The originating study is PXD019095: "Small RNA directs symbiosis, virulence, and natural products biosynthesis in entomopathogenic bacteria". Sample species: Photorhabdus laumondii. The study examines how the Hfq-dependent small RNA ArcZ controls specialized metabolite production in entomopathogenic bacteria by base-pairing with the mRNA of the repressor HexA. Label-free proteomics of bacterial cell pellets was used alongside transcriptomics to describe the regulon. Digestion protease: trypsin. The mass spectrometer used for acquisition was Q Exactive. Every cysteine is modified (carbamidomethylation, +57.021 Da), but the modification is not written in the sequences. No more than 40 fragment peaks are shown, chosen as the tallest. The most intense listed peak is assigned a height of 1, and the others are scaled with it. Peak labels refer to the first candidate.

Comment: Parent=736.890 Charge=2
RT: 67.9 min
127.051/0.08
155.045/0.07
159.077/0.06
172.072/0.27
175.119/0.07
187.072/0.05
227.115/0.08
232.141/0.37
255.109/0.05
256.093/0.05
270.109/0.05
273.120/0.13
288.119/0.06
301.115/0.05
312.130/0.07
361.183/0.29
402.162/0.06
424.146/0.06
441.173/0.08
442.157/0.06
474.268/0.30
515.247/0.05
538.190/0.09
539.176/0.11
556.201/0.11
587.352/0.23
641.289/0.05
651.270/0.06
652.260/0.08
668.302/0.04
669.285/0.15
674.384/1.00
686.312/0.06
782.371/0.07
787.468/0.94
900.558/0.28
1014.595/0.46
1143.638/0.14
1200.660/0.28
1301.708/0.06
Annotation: y1 +R 175.12; y2 +G 232.14; y3 +E 361.18; y4 +L 474.27; y5 +L 587.35; y6 +S 674.38; y7 +L 787.47; y8 +L 900.56; y9 +N 1014.60; y10 +E 1143.64; y11 +G 1200.66; y12 +T 1301.71; b2 +GN 172.07; b3 +T 273.12; b7 686.31; b2-NH3 155.05; b3-H2O 255.11; b3-NH3 256.09; b4-H2O 312.13; b5-H2O 441.17; b5-NH3 442.16; b6-NH3 556.20; b7-H2O 668.30; b7-NH3 669.29; b8-NH3 782.37; int TG 159.08; int GE 187.07; int TGE-H2O 270.11; int TGE 288.12; int GEN 301.12; int NTGE 402.16
Suggested sequence: GNTGENLLSLLEGR
Confidence: confident
PTMs: none; Formula: C61H105N19O23; Share of listed intensity explained: 90%; Bonds covered: 12 of 13; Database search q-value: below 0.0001; Protein: Small ribosomal subunit protein uS4 (rpsD, Q7MYH4); Location: 84-97; Protein's organism: Photorhabdus laumondii; Order not shown by the fragments: G1-N2